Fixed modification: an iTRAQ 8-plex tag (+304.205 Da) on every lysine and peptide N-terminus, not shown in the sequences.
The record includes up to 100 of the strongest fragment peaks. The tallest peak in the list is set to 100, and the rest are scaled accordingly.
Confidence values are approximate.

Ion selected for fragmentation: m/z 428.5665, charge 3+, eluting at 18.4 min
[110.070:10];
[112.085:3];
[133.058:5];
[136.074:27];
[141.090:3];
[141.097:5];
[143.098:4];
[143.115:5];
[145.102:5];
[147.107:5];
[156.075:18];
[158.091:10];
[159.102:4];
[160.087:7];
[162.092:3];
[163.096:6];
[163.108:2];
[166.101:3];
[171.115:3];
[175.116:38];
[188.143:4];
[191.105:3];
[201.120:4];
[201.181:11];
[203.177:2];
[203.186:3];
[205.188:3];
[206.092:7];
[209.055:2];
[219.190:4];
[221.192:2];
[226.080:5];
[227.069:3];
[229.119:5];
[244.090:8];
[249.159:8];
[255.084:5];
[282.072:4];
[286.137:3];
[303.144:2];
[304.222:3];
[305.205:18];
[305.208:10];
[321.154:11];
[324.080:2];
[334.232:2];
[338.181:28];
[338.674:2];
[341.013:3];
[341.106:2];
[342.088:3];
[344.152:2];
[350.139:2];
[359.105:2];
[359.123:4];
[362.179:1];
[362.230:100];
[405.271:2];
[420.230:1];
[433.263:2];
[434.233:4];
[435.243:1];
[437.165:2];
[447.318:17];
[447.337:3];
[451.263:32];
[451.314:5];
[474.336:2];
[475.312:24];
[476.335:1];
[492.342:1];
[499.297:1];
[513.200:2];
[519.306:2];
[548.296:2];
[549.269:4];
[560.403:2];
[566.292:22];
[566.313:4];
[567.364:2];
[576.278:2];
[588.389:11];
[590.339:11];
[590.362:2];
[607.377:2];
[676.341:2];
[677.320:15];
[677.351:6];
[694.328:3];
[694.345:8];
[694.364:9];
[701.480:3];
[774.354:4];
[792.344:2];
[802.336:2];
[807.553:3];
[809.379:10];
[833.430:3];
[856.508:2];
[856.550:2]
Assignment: GLDQDLYR, probability 99%
Modifications: only the fixed ones | Molecular formula: C49[13C]7H90N15[15N]O18 | Theoretical neutral mass: 1282.6824 Da | Mass error: -3.7 ppm | Matched intensity: 57% | Backbone bonds with an ion: 7 of 7 | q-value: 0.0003 | Protein match: Type II secretion protein F (TEU_02610, A0A097QS68) | Protein positions: 98-105 | Protein's organism: Thermococcus eurythermalis | Measured neutral mass: 1282.678 Da
Peaks accounted for:
112.085 Imm-R-NH3
136.074 Imm-Y
158.091 y1-NH3+
175.116 y1+
244.090 internal DQ
305.208 intact tag
321.154 y2-NH3+
334.232 a1+
338.181 y2+
338.674 y5-H2O++
362.230 b1+
434.233 y3-NH3+
447.318 a2+
451.263 y3+
475.312 b2+
549.269 y4-NH3+
566.292 y4+
590.339 b3+
676.341 y5-H2O+
677.320 y5-NH3+
694.345 y5+
792.344 y6-NH3+
809.379 y6+
833.430 b5+

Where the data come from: Organism: Thermococcus eurythermalis. Cells lysed in urea/thiourea/CHAPS, reduced, alkylated, acetone precipitated, trypsin digested, 8-plex iTRAQ labelled, pooled, SCX fractionated into 20 fractions; nano-LC C18 35 min gradient, TripleTOF 5600 IDA. Experimental condition: strain: A501; material: cells; medium: Thermococcales rich medium; genome: CP008887-CP008888. The proteins were cleaved with trypsin. What were the spectra measured on? TripleTOF 5600.